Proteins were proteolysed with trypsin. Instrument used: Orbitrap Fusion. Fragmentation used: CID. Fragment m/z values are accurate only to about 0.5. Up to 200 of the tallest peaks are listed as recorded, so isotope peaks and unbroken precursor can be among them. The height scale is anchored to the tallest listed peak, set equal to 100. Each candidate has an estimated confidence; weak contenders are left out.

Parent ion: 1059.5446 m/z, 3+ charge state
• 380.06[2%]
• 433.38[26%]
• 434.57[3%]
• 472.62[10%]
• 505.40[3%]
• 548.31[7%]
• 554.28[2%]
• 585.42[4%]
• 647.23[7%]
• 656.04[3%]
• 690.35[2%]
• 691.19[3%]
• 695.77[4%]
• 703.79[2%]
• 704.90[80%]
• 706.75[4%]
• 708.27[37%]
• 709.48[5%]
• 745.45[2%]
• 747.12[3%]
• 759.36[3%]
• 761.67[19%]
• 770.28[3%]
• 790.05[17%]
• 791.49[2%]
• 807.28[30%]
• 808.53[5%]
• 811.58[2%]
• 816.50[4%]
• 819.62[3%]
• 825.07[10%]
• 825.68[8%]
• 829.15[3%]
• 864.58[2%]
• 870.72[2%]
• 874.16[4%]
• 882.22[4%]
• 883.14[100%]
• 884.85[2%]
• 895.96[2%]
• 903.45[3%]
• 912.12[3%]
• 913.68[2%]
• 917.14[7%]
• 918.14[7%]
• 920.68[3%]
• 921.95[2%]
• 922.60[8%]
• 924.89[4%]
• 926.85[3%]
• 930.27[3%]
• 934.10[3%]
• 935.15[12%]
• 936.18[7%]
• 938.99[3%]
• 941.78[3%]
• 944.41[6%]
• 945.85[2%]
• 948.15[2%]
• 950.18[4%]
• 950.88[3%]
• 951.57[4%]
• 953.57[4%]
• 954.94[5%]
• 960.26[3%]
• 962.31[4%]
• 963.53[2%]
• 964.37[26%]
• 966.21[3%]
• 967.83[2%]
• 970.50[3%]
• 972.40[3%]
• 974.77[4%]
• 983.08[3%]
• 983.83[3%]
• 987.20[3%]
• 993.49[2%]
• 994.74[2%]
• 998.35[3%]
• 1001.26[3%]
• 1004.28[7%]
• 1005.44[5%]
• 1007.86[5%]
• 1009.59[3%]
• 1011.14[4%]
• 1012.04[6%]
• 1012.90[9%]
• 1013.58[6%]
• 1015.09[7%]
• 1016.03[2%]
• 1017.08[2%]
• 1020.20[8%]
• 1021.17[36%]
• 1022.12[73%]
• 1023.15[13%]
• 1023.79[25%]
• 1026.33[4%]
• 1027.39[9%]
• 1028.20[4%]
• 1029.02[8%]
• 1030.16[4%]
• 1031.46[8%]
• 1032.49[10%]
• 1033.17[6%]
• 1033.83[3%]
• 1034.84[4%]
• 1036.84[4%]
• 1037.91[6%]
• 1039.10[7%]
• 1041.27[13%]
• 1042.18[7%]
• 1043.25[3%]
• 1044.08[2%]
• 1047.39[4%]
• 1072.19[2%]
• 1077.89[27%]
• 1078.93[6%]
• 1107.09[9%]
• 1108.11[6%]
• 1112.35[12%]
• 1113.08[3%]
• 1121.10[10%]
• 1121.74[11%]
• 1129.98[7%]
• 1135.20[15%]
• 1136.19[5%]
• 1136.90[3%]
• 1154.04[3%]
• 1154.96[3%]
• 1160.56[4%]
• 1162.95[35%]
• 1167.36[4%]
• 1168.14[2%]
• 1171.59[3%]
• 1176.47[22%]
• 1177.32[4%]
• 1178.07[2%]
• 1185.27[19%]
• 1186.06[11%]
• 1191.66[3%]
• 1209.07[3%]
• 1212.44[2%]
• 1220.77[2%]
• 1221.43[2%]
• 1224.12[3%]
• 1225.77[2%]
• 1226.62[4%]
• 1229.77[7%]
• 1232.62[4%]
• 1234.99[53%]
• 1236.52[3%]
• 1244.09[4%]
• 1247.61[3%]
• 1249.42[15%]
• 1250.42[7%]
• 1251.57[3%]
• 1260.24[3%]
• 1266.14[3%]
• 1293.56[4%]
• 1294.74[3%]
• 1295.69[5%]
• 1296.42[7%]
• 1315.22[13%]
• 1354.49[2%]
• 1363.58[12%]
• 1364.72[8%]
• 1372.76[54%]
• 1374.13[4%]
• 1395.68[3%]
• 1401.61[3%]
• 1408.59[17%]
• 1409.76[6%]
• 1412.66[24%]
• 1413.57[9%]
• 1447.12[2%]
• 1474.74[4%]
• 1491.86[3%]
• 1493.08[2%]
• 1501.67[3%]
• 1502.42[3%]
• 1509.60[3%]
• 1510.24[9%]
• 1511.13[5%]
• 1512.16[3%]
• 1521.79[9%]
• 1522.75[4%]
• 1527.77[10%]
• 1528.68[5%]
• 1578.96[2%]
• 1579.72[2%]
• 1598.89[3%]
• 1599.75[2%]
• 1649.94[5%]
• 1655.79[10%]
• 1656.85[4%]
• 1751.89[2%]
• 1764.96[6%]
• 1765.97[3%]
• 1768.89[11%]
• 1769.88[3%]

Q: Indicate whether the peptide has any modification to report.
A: Yes, a TMT 6/10/11-plex tag on the N-terminus, a TMT 6/10/11-plex tag on K2, carbamidomethylation on C21 and a TMT 6/10/11-plex tag on K24.

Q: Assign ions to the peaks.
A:
433.38: y(2)
708.27: y(4)
807.28: y(5)
935.15: y(6)
1249.42: y(9)
1412.66: y(10)
1527.77: y(11)
1655.79: y(13)
1768.89: y(14)
759.36: b(3)
944.41: b(6)
472.62: b(6)(2+)
1293.56: b(9)
1408.59: b(10)
704.90: b(10)(2+)
1521.79: b(11)
761.67: b(11)(2+)
790.05: b(12)(2+)
825.07: b(13)(2+)
883.14: b(14)(2+)
964.37: b(15)(2+)
1021.17: b(16)(2+)
1077.89: b(17)(2+)
1121.74: b(18)(2+)
1185.27: b(19)(2+)
1234.99: b(20)(2+)
1315.22: b(21)(2+)
1372.76: b(22)(2+)
1112.35: b(18)-H2O(2+)
1176.47: b(19)-H2O(2+)
1363.58: b(22)-H2O(2+)
1012.90: b(16)-NH3(2+) or b(16)-H2O(2+)
434.57: y(2) iso1
936.18: y(6) iso1
1250.42: y(9) iso1
1294.74: b(9) iso1
1409.76: b(10) iso1
1413.57: y(10) iso1
1522.75: b(11) iso1
1528.68: y(11) iso1
1656.85: y(13) iso1
1769.88: y(14) iso1

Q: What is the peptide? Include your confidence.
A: [TMT6plex]-AK[TMT6plex]TGGAYGEDLGADYNLSQVC[Carbamidomethyl]DGK[TMT6plex]
Match probability: 99%
Alternative assignments: none

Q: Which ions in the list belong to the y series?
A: y2, y4, y5, y6, y9, y10, y11, y13 and y14.

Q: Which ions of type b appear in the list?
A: b3, b6, b9, b10, b11, b12, b13, b14, b15, b16, b17, b18, b19, b20, b21 and b22.